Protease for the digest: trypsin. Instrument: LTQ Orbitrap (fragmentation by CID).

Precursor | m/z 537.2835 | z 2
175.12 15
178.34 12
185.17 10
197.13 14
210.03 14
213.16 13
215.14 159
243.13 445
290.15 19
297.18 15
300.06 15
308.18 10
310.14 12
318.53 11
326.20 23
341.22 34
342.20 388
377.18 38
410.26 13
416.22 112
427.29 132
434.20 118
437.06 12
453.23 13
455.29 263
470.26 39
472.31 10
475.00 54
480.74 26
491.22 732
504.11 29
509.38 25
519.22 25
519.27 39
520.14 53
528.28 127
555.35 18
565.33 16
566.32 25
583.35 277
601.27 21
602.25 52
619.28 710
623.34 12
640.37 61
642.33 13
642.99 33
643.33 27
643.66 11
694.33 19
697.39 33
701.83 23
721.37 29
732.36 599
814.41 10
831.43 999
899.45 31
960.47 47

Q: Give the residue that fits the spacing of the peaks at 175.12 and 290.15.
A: The interval measures 115.03 and matches aspartate (D), residue mass 115.03.

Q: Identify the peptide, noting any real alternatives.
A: IEVIQGGSDR 99%

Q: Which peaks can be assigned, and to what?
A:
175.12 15 y1
178.34 12 unknown
185.17 10 internal-VI-28
197.13 14 unknown
210.03 14 unknown
213.16 13 internal-VI
215.14 159 a2
243.13 445 b2
290.15 19 y2
297.18 15 unknown
300.06 15 unknown
308.18 10 unknown
310.14 12 y6^2+
318.53 11 unknown
326.20 23 unknown
341.22 34 internal-VIQ
342.20 388 b3
377.18 38 y3
410.26 13 unknown
416.22 112 y8^2+
427.29 132 a4
434.20 118 y4
437.06 12 unknown
453.23 13 unknown
455.29 263 b4
470.26 39 internal-EVIQ
472.31 10 unknown
475.00 54 unknown
480.74 26 y9^2+
491.22 732 y5
504.11 29 unknown
509.38 25 unknown
519.22 25 unknown
519.27 39 unknown
520.14 53 unknown
528.28 127 prec-18^2+
555.35 18 a5
565.33 16 b5-18
566.32 25 b5-17
583.35 277 b5
601.27 21 y6-18
602.25 52 y6-17
619.28 710 y6
623.34 12 b6-17
640.37 61 b6
642.33 13 unknown
642.99 33 unknown
643.33 27 unknown
643.66 11 unknown
694.33 19 unknown
697.39 33 b7
701.83 23 unknown
721.37 29 unknown
732.36 599 y7
814.41 10 y8-17
831.43 999 y8
899.45 31 b9
960.47 47 y9

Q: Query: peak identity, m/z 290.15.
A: The annotation at m/z 290.15 is y2, which stands for the last 2 residues (DR), charge 1+.

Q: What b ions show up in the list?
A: b2, b3, b4, b5, b6, b7 and b9.

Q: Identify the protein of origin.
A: Ribitol-5-phosphate cytidylyltransferase 1 (tarI1, Q99WW8), residues 75 to 84.